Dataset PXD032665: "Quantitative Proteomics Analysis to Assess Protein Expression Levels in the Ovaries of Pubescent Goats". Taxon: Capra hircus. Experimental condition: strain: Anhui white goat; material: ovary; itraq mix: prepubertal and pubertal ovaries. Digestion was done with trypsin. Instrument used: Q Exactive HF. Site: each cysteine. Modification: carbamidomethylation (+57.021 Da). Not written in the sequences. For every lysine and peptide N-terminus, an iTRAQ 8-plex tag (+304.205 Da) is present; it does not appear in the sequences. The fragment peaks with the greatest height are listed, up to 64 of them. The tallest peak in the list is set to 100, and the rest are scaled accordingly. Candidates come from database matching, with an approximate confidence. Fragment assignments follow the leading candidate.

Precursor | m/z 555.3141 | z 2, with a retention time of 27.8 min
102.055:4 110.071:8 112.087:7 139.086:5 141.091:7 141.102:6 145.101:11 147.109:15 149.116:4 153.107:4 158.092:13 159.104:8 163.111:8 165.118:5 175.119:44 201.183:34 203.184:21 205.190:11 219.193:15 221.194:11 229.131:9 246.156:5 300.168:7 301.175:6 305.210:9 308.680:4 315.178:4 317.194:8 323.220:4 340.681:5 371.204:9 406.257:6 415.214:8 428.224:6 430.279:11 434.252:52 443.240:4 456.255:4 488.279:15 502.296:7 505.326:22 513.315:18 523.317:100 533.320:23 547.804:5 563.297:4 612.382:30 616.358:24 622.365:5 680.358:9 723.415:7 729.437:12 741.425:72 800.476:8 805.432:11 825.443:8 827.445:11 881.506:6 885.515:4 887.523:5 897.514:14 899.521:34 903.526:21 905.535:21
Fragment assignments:
y1 175.119
y2 246.156
y3 317.194
y4 430.279
b1 434.252
b2 533.320
b3 680.358
y1-NH3 158.092
y2-NH3 229.131
y3-NH3 300.168
y5-CH4SO 513.315
y6-CH4SO 612.382
b3-CH4SO 616.358
b5-CH4SO 800.476
a1 406.257
a2 505.326
prec-CH4SO^2 523.317
imm. E 102.055
imm. R-NH3 112.087
whole tag 305.210
Assignment: EVM[Oxidation]LAAR
Posterior probability: 0.99
Modifications: oxidation on M3 | Chemical formula: C40[13C]7H84N13[15N]O14S | Mass error: -7.3 ppm | Share of listed intensity explained: 46% | Bond coverage: 6 of 6 | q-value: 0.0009